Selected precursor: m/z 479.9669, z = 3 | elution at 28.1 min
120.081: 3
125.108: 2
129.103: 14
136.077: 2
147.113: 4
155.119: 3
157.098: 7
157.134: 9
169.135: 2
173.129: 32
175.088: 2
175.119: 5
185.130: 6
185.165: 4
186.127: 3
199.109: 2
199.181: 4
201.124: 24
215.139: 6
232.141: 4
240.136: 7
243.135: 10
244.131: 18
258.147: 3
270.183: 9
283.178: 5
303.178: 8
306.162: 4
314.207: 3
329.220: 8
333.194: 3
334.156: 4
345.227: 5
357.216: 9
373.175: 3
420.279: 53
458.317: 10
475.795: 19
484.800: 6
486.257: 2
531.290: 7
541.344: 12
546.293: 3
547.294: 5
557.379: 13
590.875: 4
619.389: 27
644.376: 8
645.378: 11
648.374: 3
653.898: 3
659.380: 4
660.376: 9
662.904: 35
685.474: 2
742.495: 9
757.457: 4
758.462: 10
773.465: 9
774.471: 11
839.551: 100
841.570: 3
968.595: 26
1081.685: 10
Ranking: {"LSGVIEPGKVLLGR": 0.99}
Molecular formula: C65H116N18O18
Monoisotopic mass: 1436.8715 Da
Precursor mass error: +5.1 ppm
Share of listed intensity explained: 75%
Cleavages seen: 13 of 13
Measured neutral mass: 1436.879 Da
Order not fixed by the main ion series: none
Fragment matches: 175.119 y1 | 232.141 y2 | 345.227 y3 | 458.317 y4 | 557.379 y5 | 685.474 y6 | 742.495 y7 | 839.551 y8 | 420.279 y8++ | 968.595 y9 | 484.800 y9++ | 1081.685 y10 | 541.344 y10++ | 590.875 y11++ | 619.389 y12++ | 662.904 y13++ | 201.124 b2 | 258.147 b3 | 357.216 b4 | 475.795 y9-H2O++ | 653.898 y13-H2O++ | 240.136 b3-H2O | 173.129 a2 | 329.220 a4 | 129.103 GV-CO internal | 157.098 GV internal | 215.139 IE-CO internal | 243.135 IE internal | 244.131 SGV internal | 270.183 GVI internal | 283.178 PGK internal
Probably co-isolated: SLILLDQR (2+), giving 303.178 y2 | 314.207 b3 | 531.290 y4 | 644.376 y5 | 757.457 y6

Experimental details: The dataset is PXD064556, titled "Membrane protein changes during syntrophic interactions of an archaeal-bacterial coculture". Species in the dataset: Nitratidesulfovibrio vulgaris str. Hildenborough and Methanococcus maripaludis S2. Sample details: material: whole cells; medium: CCMA medium, anaerobic, 37 °C; time: stationary phase. The enzyme used for digestion was trypsin. MS instrument: Orbitrap Exploris 480 | fragmentation: HCD.